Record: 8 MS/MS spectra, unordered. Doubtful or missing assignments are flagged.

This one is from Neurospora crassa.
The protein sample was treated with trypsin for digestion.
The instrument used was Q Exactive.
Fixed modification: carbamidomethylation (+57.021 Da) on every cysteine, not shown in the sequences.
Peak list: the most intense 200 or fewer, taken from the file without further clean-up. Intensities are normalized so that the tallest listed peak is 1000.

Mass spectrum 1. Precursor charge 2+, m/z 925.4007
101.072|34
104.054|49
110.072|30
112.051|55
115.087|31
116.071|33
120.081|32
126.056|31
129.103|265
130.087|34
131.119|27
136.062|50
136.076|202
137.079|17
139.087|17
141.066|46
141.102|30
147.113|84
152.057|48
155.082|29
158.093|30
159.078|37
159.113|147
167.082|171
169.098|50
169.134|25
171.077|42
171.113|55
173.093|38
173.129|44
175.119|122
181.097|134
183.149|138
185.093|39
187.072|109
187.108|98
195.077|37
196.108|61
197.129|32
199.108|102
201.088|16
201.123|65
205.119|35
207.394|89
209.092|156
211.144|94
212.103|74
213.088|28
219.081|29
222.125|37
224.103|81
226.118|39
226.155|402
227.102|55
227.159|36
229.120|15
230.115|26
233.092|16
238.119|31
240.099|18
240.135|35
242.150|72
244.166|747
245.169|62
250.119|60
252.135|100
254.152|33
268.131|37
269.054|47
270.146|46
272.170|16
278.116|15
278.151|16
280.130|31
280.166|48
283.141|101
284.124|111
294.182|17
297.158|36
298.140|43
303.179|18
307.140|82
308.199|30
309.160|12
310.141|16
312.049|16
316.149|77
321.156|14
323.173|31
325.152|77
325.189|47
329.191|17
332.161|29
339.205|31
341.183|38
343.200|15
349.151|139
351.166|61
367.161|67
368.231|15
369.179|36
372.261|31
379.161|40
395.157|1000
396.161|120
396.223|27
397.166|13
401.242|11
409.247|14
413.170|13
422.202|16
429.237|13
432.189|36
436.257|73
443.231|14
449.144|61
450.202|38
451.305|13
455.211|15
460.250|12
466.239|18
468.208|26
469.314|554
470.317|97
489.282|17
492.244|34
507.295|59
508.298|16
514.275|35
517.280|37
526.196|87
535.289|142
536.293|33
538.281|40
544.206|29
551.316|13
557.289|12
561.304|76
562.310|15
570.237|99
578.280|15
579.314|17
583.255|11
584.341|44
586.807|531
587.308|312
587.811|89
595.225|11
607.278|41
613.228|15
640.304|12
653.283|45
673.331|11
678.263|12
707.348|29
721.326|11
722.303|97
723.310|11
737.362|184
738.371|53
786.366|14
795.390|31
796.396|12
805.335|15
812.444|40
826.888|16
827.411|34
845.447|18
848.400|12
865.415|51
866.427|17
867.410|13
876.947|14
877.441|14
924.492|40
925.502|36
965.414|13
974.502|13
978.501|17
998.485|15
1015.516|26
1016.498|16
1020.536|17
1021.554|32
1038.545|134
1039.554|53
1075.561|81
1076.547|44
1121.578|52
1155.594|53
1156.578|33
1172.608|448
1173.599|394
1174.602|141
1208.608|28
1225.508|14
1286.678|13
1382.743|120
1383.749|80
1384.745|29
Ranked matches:
#1 EPADMST(+79.97)PELDDPKPK | 85%
#2 EPADMS(+79.97)TPELDDPKPK | 10%
The doubt is over which residue is modified.
Chemical formula: C75H121N18O32PS; Calculated monoisotopic mass: 1848.7853 Da; Taxon: Neurospora crassa
Explained peaks for the first candidate: 147.113 y1 | 244.166 y2 | 372.261 y3 | 469.314 y4 | 584.341 y5 | 1038.545 y9 | 227.102 b2 | 298.140 b3 | 413.170 b4 | 544.206 b5 | 129.103 y1-H2O | 130.087 y1-NH3 | 226.155 y2-H2O | 451.305 y4-H2O | 1020.536 y9-H2O | 1121.578 y10-H3PO4 | 1208.608 y11-H3PO4 | 209.092 b2-H2O | 280.130 b3-H2O | 395.157 b4-H2O | 526.196 b5-H2O | 613.228 b6-H2O | 199.108 a2 | 270.146 a3 | 284.124 internal-PAD | 341.183 internal-DPK | 455.211 internal-PELD | 570.237 internal-PELDD | 104.054 imm. M | 227.159 y2-H2O M+1 | 245.169 y2 M+1 | 396.161 b4-H2O M+1 | 397.166 b4-H2O M+2 | 470.317 y4 M+1 | 1039.554 y9 M+1

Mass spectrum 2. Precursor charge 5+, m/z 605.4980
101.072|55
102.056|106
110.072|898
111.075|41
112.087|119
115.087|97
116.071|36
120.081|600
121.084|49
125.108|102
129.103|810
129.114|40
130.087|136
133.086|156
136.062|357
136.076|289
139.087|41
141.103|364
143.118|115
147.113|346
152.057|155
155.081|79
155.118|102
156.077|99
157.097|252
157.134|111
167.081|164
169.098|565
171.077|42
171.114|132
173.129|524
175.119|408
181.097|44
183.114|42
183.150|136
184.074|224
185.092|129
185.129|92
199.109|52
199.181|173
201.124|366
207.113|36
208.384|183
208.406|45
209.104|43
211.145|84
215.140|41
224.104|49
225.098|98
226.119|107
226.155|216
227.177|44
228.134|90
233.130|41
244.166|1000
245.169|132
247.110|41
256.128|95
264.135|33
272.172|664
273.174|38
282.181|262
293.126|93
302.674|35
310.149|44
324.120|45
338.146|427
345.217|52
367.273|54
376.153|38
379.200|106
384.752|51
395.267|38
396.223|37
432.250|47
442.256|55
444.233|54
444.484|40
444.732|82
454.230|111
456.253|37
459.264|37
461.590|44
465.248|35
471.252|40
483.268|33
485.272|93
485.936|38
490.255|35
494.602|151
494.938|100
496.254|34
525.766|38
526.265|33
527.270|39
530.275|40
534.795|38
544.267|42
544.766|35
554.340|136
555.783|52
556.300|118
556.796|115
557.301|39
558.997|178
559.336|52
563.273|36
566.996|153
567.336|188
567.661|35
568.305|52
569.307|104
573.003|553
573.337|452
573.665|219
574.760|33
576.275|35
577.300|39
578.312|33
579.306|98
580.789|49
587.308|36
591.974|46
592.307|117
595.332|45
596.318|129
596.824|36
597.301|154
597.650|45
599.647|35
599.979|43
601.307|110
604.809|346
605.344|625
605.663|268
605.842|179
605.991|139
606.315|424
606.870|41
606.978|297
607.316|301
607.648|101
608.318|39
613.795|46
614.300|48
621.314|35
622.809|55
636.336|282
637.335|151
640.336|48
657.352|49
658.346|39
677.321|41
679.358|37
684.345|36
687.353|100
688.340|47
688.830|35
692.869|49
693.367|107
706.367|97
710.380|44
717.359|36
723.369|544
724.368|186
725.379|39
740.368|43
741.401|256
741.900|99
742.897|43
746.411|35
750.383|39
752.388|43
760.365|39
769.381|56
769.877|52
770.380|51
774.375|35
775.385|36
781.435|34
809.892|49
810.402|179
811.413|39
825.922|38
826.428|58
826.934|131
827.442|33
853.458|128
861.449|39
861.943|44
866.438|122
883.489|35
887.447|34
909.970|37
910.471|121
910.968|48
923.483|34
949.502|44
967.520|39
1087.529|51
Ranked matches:
#1 LSPALIAEHGKDIQHAPGS(+79.97)NPSSGFSTPK | 50%
#2 LS(+79.97)PALIAEHGKDIQHAPGSNPSSGFSTPK | 40%
The doubt is over which residue is modified.
Taxon: Neurospora crassa
Explained peaks for the first candidate: 147.113 y1 | 244.166 y2 | 345.217 y3 | 432.250 y4 | 636.336 y6 | 723.369 y7 | 810.402 y8 | 454.230 y9(2+) | 201.124 b2 | 129.103 y1-H2O | 130.087 y1-NH3 | 226.155 y2-H2O | 183.114 b2-H2O | 173.129 a2 | 226.119 internal-APG | 256.128 internal-SPA | 282.181 internal-PAL | 338.146 internal-AEH | 395.267 internal-PALI | 485.272 internal-KDIQ | 101.072 imm. Q | 102.056 imm. E | 110.072 imm. H | 120.081 imm. F | 111.075 imm. H M+1 | 121.084 imm. F M+1 | 245.169 y2 M+1 | 637.335 y6 M+1 | 724.368 y7 M+1

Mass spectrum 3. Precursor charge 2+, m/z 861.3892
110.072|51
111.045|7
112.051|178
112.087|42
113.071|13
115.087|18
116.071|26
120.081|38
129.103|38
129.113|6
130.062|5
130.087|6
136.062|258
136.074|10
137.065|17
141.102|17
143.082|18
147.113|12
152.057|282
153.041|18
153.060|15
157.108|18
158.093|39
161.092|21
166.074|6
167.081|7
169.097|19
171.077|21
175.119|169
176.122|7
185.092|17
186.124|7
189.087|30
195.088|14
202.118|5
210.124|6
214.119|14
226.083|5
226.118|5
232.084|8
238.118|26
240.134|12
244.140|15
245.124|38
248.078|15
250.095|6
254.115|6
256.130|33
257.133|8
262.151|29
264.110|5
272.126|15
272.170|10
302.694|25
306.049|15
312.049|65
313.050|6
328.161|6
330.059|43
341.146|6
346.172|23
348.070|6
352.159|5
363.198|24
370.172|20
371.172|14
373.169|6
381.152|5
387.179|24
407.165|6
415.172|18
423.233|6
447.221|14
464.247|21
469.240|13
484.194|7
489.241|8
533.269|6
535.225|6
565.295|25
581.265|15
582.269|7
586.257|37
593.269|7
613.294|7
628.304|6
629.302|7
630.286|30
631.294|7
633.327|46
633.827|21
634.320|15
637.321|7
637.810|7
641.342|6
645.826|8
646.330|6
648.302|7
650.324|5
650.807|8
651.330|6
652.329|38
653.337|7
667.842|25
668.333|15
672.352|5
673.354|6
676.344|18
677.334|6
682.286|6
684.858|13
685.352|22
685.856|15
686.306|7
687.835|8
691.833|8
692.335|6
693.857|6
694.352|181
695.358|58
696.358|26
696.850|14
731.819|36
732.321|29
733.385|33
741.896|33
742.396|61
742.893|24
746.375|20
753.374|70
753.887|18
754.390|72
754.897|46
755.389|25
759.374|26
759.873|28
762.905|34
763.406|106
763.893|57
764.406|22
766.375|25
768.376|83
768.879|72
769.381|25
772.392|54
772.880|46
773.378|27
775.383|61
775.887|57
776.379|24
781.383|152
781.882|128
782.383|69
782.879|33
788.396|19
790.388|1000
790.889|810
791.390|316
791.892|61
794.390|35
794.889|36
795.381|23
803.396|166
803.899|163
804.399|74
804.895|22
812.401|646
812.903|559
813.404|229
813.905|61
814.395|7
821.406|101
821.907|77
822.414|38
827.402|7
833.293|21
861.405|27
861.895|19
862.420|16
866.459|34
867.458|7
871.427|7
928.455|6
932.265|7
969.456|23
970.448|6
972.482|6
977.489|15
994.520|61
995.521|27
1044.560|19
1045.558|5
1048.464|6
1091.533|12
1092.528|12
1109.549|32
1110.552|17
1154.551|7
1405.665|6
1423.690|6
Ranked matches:
#1 STTS(+79.97)RDQLTSTTTSR | 85%
#2 STT(+79.97)SRDQLTSTTTSR | 10%
The doubt is over which residue is modified.
Chemical formula: C63H113N22O32P; Calculated monoisotopic mass: 1720.7629 Da; Taxon: Neurospora crassa
Explained peaks for the first candidate: 175.119 y1 | 262.151 y2 | 363.198 y3 | 464.247 y4 | 565.295 y5 | 652.329 y6 | 753.374 y7 | 866.459 y8 | 994.520 y9 | 1109.549 y10 | 633.327 y11(2+) | 189.087 b2 | 157.108 y1-H2O | 158.093 y1-NH3 | 244.140 y2-H2O | 245.124 y2-NH3 | 346.172 y3-NH3 | 447.221 y4-NH3 | 634.320 y6-H2O | 977.489 y9-NH3 | 1091.533 y10-H2O | 1092.528 y10-NH3 | 667.842 y12-H3PO4(2+) | 171.077 b2-H2O | 272.126 b3-H2O | 630.286 b6-H3PO4 | 871.427 b8-H3PO4 | 972.482 b9-H3PO4 | 161.092 a2 | 812.401 prec-H3PO4(2+) | 112.087 imm. R-NH3 | 129.113 imm. R | 176.122 y1 M+1 | 631.294 b6-H3PO4 M+1 | 633.827 y11(2+) M+1 | 653.337 y6 M+1 | 812.903 prec-H3PO4(2+) M+1 | 813.404 prec-H3PO4(2+) M+2 | 813.905 prec-H3PO4(2+) M+3 | 867.458 y8 M+1 | 995.521 y9 M+1 | 1110.552 y10 M+1

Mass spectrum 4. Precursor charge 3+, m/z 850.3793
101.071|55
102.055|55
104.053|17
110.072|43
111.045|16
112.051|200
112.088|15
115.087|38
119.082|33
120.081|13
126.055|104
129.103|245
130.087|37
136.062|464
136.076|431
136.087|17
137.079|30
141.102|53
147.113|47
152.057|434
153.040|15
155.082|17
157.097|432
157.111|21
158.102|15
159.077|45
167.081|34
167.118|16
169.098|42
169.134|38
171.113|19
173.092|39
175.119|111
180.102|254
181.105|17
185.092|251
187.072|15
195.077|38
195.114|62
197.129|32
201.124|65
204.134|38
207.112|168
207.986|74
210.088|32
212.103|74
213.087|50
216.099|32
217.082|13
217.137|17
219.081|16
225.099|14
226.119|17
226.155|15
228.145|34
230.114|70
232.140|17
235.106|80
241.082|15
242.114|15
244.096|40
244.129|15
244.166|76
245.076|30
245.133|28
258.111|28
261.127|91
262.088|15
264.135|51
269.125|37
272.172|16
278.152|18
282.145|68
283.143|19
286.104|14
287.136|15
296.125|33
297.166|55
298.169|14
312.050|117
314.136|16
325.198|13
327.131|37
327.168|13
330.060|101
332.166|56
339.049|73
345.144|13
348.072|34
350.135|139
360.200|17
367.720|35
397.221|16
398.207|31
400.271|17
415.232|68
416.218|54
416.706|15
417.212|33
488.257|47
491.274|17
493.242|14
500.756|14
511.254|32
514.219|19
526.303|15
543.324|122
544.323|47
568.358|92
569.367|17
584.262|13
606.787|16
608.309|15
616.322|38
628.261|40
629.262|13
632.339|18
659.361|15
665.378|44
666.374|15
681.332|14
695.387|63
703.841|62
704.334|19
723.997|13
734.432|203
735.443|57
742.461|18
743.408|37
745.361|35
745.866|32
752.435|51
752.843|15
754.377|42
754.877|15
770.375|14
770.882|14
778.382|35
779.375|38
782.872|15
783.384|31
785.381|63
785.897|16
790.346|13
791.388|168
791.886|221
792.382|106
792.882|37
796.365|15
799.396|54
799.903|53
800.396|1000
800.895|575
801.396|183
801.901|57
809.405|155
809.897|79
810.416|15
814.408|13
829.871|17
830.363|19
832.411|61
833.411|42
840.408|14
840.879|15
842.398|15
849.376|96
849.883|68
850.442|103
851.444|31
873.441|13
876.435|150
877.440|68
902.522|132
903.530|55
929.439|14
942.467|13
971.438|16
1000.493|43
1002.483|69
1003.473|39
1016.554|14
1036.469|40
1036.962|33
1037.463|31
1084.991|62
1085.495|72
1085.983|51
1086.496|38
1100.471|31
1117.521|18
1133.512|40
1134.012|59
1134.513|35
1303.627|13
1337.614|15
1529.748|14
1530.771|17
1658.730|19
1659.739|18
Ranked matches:
#1 YADAGTQTNPDTEANPAPS(+79.97)PARPK | 90%
Chemical formula: C104H162N31O42P; Calculated monoisotopic mass: 2548.1231 Da; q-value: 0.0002; Taxon: Neurospora crassa
Explained peaks: 147.113 y1 | 244.166 y2 | 400.271 y3 | 568.358 y5 | 832.411 y7 | 416.706 y7(2+) | 1000.493 y9 | 500.756 y9(2+) | 1036.469 y19(2+) | 235.106 b2 | 350.135 b3 | 129.103 y1-H2O | 130.087 y1-NH3 | 226.155 y2-H2O | 734.432 y7-H3PO4 | 814.408 y7-H2O | 367.720 y7-H3PO4(2+) | 902.522 y9-H3PO4 | 1016.554 y10-H3PO4 | 790.346 b8-H2O | 207.112 a2 | 101.071 imm. Q | 102.055 imm. E | 112.088 imm. R-NH3 | 136.076 imm. Y | 137.079 imm. Y M+1 | 833.411 y7 M+1 | 903.530 y9-H3PO4 M+1 | 1036.962 y19(2+) M+1 | 1037.463 y19(2+) M+2

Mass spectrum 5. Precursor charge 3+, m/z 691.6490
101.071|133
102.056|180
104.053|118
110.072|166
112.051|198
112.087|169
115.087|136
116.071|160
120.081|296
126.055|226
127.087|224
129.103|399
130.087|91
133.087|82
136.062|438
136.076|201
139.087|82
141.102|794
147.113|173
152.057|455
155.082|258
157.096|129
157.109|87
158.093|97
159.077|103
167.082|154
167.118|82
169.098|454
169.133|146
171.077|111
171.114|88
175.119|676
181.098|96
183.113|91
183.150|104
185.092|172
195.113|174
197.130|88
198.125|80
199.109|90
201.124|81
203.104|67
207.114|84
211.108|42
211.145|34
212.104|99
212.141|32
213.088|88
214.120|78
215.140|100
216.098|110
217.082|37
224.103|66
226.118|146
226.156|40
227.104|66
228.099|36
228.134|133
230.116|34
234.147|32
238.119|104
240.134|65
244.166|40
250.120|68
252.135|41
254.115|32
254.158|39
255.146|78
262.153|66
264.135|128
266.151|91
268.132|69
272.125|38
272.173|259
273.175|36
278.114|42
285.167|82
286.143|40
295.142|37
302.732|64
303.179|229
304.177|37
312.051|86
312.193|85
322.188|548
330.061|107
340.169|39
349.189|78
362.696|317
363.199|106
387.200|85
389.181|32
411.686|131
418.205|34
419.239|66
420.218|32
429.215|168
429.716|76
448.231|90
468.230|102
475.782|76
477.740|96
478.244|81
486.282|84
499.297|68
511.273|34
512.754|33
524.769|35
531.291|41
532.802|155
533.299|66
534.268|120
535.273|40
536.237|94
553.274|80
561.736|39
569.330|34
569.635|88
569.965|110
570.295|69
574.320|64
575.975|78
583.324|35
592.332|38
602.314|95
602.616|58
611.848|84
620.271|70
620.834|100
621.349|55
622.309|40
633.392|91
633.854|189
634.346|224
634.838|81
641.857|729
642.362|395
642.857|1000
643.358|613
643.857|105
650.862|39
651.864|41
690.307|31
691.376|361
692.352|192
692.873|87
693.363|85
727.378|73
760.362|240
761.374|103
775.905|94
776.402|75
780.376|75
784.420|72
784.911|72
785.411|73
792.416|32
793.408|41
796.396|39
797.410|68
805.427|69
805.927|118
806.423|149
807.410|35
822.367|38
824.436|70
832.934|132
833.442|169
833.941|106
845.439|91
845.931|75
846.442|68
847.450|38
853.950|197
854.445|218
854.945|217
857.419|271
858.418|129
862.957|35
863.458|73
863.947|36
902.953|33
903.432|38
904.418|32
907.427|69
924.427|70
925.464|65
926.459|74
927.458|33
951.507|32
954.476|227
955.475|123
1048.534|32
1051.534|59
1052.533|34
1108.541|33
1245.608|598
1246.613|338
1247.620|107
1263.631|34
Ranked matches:
#1 LNSSAES(+79.97)PVGPPPPEPDFR | 65%
#2 LNSS(+79.97)AESPVGPPPPEPDFR | 15%
#3 LNS(+79.97)SAESPVGPPPPEPDFR | 10%
The doubt is over which residue is modified.
Taxon: Neurospora crassa
Explained peaks for the first candidate: 175.119 y1 | 322.188 y2 | 534.268 y4 | 760.362 y6 | 857.419 y7 | 429.215 y7(2+) | 954.476 y8 | 477.740 y8(2+) | 1051.534 y9 | 1108.541 y10 | 228.134 b2 | 157.109 y1-H2O | 158.093 y1-NH3 | 304.177 y2-H2O | 211.108 b2-NH3 | 102.056 imm. E | 112.087 imm. R-NH3 | 120.081 imm. F | 429.716 y7(2+) M+1 | 478.244 y8(2+) M+1 | 535.273 y4 M+1 | 858.418 y7 M+1 | 955.475 y8 M+1 | 1052.533 y9 M+1

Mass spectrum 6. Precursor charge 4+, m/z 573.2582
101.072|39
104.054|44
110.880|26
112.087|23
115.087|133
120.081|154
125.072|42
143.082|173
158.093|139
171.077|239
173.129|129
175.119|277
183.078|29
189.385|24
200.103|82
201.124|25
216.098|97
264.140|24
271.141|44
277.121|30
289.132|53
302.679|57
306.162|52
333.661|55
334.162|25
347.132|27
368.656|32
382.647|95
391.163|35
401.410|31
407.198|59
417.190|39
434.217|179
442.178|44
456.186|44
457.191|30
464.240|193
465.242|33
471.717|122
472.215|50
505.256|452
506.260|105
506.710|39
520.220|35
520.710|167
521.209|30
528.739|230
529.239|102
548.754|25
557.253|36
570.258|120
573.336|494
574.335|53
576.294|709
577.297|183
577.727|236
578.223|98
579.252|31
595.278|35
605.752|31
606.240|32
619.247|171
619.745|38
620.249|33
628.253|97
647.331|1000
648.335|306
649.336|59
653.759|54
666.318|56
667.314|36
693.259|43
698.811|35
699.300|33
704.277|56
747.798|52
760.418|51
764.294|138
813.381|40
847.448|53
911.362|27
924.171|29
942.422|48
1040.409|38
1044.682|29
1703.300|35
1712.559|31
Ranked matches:
#1 TRS(+79.97)HMAFENTSTSIAAAQMR | 85%
#2 T(+79.97)RSHMAFENTSTSIAAAQMR | 15%
The doubt is over which residue is modified.
Chemical formula: C90H149N30O34PS2; Calculated monoisotopic mass: 2289.0032 Da; Taxon: Neurospora crassa
Explained peaks for the first candidate: 175.119 y1 | 306.162 y2 | 434.217 y3 | 505.256 y4 | 576.294 y5 | 647.331 y6 | 760.418 y7 | 847.448 y8 | 693.259 b5 | 347.132 b5(2+) | 764.294 b6 | 382.647 b6(2+) | 911.362 b7 | 456.186 b7(2+) | 1040.409 b8 | 520.710 b8(2+) | 577.727 b9(2+) | 628.253 b10(2+) | 158.093 y1-NH3 | 289.132 y2-NH3 | 417.190 y3-NH3 | 464.240 b4-H3PO4 | 595.278 b5-H3PO4 | 666.318 b6-H3PO4 | 333.661 b6-H3PO4(2+) | 813.381 b7-H3PO4 | 407.198 b7-H3PO4(2+) | 942.422 b8-H3PO4 | 471.717 b8-H3PO4(2+) | 528.739 b9-H3PO4(2+) | 619.247 b10-H2O(2+) | 115.087 internal-AA-CO | 143.082 internal-AA | 173.129 internal-SI-CO | 200.103 internal-AQ | 201.124 internal-SI | 216.098 internal-NT | 271.141 internal-AAQ | 277.121 internal-FE | 391.163 internal-FEN | 101.072 imm. Q | 104.054 imm. M | 112.087 imm. R-NH3 | 120.081 imm. F | 334.162 b6-H3PO4(2+) M+1 | 465.242 b4-H3PO4 M+1 | 472.215 b8-H3PO4(2+) M+1 | 506.260 y4 M+1 | 521.209 b8(2+) M+1 | 529.239 b9-H3PO4(2+) M+1 | 577.297 y5 M+1 | 619.745 b10-H2O(2+) M+1 | 620.249 b10-H2O(2+) M+2 | 648.335 y6 M+1 | 649.336 y6 M+2

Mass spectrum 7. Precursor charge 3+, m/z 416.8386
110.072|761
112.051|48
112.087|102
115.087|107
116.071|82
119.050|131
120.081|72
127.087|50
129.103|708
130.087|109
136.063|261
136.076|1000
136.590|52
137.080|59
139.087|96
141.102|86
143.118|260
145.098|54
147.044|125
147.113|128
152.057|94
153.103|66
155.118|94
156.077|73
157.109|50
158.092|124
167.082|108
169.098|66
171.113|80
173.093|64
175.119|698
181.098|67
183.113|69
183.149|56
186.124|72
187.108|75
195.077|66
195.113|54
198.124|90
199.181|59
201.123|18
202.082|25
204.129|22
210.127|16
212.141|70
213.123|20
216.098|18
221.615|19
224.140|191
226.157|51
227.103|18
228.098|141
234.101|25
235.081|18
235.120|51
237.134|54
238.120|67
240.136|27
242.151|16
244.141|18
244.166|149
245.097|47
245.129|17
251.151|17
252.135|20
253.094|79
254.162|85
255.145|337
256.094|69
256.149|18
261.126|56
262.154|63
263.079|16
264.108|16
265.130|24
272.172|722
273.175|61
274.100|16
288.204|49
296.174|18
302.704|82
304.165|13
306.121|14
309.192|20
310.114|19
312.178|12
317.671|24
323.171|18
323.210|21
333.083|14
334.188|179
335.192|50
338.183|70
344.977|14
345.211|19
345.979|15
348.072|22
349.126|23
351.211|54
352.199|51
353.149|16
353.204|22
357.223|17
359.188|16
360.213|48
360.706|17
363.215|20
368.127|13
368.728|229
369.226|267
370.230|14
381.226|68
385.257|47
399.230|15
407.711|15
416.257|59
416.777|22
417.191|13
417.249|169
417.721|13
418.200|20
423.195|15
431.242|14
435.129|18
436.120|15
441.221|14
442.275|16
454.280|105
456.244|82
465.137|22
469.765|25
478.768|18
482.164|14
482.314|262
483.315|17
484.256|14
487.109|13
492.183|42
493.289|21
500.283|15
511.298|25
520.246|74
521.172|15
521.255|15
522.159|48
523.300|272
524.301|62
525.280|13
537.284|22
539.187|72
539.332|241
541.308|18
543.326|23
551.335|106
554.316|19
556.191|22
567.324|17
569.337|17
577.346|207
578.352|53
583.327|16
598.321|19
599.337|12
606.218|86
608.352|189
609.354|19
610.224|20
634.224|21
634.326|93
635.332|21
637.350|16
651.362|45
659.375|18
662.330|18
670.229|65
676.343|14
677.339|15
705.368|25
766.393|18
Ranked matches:
#1 NDHDGAS(+79.97)SLPR | 60%
#2 NDHDGASS(+79.97)LPR | 30%
The doubt is over which residue is modified.
Taxon: Neurospora crassa
Explained peaks for the first candidate: 175.119 y1 | 272.172 y2 | 136.590 y2(2+) | 385.257 y3 | 482.164 b4 | 539.187 b5 | 610.224 b6 | 157.109 y1-H2O | 158.092 y1-NH3 | 254.162 y2-H2O | 255.145 y2-NH3 | 454.280 y4-H2O | 541.308 y5-H3PO4 | 349.126 b3-H2O | 465.137 b4-NH3 | 521.172 b5-H2O | 522.159 b5-NH3 | 202.082 a2 | 310.114 internal-HDG | 110.072 imm. H | 112.087 imm. R-NH3 | 256.149 y2-NH3 M+1 | 273.175 y2 M+1

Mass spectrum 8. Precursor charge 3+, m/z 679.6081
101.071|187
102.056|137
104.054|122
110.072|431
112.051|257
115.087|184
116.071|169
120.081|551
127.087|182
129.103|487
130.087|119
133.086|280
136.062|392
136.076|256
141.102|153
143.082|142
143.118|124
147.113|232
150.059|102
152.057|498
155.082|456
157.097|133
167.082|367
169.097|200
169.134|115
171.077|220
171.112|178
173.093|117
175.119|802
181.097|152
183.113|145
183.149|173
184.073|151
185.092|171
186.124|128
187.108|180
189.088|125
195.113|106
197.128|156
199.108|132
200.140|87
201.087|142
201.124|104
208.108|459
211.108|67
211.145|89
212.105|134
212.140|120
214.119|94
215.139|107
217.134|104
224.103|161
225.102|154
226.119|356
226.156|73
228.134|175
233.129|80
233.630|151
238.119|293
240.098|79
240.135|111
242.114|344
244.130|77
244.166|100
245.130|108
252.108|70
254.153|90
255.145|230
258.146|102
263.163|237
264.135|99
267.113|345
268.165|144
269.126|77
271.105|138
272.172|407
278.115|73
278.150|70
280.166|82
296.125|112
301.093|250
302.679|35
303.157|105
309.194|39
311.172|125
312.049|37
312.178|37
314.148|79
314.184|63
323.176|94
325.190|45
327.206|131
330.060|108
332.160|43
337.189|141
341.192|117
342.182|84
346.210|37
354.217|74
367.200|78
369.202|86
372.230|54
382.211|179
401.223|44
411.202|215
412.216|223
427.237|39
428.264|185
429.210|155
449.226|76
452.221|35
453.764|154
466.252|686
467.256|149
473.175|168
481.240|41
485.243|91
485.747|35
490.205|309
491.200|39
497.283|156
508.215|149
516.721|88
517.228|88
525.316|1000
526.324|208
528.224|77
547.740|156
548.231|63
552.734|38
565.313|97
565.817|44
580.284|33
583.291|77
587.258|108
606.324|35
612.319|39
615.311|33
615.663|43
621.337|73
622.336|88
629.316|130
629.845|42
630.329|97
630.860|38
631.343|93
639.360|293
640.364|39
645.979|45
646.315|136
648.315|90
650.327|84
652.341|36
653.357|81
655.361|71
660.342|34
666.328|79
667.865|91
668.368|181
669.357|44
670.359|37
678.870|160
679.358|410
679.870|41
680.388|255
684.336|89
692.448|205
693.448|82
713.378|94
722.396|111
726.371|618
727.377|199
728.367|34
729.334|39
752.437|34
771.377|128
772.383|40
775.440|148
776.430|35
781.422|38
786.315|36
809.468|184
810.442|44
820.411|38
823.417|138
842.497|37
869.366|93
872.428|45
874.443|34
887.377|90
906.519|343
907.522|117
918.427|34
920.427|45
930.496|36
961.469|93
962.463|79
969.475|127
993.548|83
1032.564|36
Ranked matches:
#1 STAMHNSGTCS(+79.97)PPYPGHR | 75%
#2 STAMHNS(+79.97)GTCSPPYPGHR | 5%
#3 STAMHNSGT(+79.97)CSPPYPGHR | 5%
The doubt is over which residue is modified.
Taxon: Neurospora crassa
Explained peaks for the first candidate: 175.119 y1 | 369.202 y3 | 466.252 y4 | 233.630 y4(2+) | 629.316 y5 | 726.371 y6 | 823.417 y7 | 412.216 y7(2+) | 189.088 b2 | 528.224 b5 | 786.315 b8 | 887.377 b9 | 449.226 y4-NH3 | 171.077 b2-H2O | 242.114 b3-H2O | 869.366 b9-H2O | 104.054 imm. M | 110.072 imm. H | 136.076 imm. Y | 467.256 y4 M+1 | 727.377 y6 M+1